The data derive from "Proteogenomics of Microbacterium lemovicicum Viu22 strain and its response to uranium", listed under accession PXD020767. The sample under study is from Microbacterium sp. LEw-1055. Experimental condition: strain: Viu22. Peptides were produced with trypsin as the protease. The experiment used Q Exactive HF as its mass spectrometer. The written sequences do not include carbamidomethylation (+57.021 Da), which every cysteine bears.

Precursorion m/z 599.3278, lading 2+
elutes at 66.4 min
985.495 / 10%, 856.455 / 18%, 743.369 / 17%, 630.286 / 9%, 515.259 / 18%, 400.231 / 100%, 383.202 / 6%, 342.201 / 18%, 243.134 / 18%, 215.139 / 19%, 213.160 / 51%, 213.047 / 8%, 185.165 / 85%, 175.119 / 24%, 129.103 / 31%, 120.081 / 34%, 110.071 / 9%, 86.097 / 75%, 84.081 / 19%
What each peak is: y1 175.12, y3 400.23, y4 515.26, y5 630.29, y6 743.37, y7 856.46, y8 985.50, b2 213.16, b3 342.20, y3-NH3 383.20, a2 185.17, internal LE-CO 215.14, internal LE 243.13, imm. L/I 86.10
Call: VLELLDDPQR
Confidence in the match: 0.99
PTMs: none | Monoisotopic mass: 1196.6401 Da | Intensity explained: 82% | Cleavages seen: 7 of 9